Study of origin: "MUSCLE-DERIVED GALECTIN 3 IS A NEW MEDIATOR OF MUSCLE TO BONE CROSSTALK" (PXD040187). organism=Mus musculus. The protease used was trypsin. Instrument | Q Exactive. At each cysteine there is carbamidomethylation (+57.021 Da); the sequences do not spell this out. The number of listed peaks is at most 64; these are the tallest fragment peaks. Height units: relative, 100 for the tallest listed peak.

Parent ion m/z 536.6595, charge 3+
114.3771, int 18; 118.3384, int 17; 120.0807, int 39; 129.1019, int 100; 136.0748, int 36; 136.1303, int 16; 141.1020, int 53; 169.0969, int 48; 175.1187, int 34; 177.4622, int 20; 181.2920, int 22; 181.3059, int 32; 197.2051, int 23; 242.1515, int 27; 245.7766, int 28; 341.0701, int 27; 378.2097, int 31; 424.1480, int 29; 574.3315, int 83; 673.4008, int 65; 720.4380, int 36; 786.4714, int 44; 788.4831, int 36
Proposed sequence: APAGILNGKLVSAQIR (90%)
Molecular formula: C71H126N22O20
Monoisotopic mass: 1606.9519 Da
Precursor error: +3.0 ppm
Share of listed intensity explained: 40%
Backbone bonds with an ion: 4 of 15
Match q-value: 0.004
Source protein: C-1-tetrahydrofolate synthase, cytoplasmic (Mthfd1, Q922D8)
Ions assigned: 141.1020 is a2, 169.0969 is b2, 175.1187 is y1, 242.1515 is internal QI, 574.3315 is y5, 673.4008 is y6, 720.4380 is y14++